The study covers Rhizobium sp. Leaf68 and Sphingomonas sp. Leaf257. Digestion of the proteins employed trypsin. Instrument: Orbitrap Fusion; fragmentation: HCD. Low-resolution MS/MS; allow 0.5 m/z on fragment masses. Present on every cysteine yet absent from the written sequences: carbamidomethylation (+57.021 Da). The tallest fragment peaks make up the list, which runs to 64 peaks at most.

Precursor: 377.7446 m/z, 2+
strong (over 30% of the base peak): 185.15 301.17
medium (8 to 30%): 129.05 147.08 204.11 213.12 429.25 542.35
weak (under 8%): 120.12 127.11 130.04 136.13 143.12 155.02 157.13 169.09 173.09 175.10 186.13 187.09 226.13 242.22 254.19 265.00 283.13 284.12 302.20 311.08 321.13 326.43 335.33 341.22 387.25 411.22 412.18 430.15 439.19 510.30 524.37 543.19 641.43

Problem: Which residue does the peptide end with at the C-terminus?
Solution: That is glutamine (Q).

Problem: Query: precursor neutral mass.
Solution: 753.475 Da, found by subtracting 1.00728 from the m/z and multiplying the difference by 2.

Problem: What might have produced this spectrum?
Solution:
1. IVLKPGQ, 99%

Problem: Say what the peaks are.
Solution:
147.08 → y1
204.11 → y2
301.17 → y3
429.25 → y4
542.35 → y5
641.43 → y6
213.12 → b2
129.05 → y1-H2O
283.13 → y3-H2O
284.12 → y3-NH3
185.15 → a2
430.15 → y4 iso1
543.19 → y5 iso1

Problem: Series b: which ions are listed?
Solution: b2.

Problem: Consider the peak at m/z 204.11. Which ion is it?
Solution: For m/z 204.11, the assignment is y2: the last 2 residues (GQ), charge 1+.